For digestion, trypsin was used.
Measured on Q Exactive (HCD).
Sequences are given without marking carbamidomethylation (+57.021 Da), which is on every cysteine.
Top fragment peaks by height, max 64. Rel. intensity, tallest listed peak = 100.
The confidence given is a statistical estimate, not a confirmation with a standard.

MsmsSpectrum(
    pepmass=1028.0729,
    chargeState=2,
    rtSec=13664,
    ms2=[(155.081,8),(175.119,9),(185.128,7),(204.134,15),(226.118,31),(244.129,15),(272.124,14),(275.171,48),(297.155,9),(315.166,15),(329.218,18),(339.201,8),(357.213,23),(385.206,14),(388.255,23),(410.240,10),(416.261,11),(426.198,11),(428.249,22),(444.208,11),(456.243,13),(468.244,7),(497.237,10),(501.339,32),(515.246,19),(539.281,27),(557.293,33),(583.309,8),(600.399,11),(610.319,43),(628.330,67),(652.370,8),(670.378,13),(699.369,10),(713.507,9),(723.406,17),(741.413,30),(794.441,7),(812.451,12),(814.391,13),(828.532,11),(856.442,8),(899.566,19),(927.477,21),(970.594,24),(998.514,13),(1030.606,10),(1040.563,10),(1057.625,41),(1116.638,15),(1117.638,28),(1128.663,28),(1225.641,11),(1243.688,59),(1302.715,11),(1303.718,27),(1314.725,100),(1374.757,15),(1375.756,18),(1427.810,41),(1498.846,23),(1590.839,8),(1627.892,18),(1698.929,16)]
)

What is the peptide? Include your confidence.
ATAIAEAIADASAADLVLIAGK
Chance of being right: 0.99

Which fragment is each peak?
1314.725 (y14) | 628.330 (b7) | 1243.688 (y13) | 275.171 (y3) | 610.319 (b7-H2O) | 1427.810 (y15) | 1057.625 (y11) | 557.293 (b6) | 501.339 (y5) | 226.118 (b3-H2O) | 741.413 (b8) | 1128.663 (y12) | 539.281 (b6-H2O) | 970.594 (y10) | 357.213 (b4) | 1498.846 (y16) | 388.255 (y4) | 428.249 (b5) | 927.477 (b10) | 329.218 (a4) | 1627.892 (y17) | 723.406 (b8-H2O) | 1698.929 (y18) | 204.134 (y2) | 244.129 (b3) | 272.124 (AEA internal) | 385.206 (AIAE internal) | 998.514 (b11) | 812.451 (b9) | 410.240 (b5-H2O) | 339.201 (b4-H2O) | 155.081 (b2-H2O) | 794.441 (b9-H2O) | 185.128 (AI internal)

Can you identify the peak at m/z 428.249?
The ion b5 gives the peak at m/z 428.249; it corresponds to the first 5 residues (ATAIA), charge 1+.

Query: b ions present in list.
b3, b4, b5, b6, b7, b8, b9, b10 and b11.